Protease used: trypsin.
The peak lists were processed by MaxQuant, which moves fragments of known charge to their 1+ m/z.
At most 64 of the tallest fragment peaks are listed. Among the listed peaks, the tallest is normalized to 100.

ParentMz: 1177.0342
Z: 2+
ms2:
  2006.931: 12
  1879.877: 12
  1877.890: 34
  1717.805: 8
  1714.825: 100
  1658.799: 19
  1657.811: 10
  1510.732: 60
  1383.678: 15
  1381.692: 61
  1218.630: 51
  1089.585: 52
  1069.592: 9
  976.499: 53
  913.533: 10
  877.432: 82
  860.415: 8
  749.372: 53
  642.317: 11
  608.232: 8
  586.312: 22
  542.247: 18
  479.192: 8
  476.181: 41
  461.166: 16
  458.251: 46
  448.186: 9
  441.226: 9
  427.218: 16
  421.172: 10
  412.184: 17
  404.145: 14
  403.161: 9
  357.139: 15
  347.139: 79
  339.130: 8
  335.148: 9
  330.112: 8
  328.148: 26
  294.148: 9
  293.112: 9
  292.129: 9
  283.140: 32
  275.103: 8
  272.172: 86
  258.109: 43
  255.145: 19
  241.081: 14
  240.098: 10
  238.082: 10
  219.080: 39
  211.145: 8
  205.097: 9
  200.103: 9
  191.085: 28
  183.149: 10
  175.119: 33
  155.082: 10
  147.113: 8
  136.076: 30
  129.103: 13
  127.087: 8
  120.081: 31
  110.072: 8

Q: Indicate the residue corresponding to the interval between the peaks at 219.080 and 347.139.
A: Subtraction gives 128.059, which matches the residue mass of glutamine (Q) (128.059).

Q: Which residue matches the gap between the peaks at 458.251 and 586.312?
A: The match is glutamine (Q): gap 128.061, residue mass 128.059.

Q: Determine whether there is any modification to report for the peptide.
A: Modified: yes (oxidation on M1).

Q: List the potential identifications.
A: M[Oxidation]AQEYGFEYELVQYQWPR
Conf.: 0.99

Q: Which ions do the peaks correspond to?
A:
y13	1714.825
y2	272.172
y6	877.432
b3	347.139
y10	1381.692
y11	1510.732
y7	976.499
y5	749.372
y8	1089.585
y9	1218.630
y3	458.251
int QE	258.109
b4	476.181
b2	219.080
y14	1877.890
y1	175.119
b3-CH4SO	283.140
imm F	120.081
imm Y	136.076
a2	191.085
y4	586.312
y2-NH3	255.145
b4-CH4SO	412.184
y15	2006.931
b2-CH4SO	155.082
int QEY	421.172
y12	1657.811
int QE-H2O	240.098
a4	448.186
int QY	292.129
int AQ	200.103
int EY	293.112
y3-NH3	441.226
int QEY-H2O	403.161
int GF	205.097
int EY-H2O	275.103
b3-NH3	330.112

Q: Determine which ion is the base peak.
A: m/z 1714.825 corresponds to y13, i.e. the last 13 residues (GFEYELVQYQWPR), charge 1+.

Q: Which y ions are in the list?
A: y1, y2, y3, y4, y5, y6, y7, y8, y9, y10, y11, y12, y13, y14 and y15.

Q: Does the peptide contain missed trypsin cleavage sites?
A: No missed cleavages.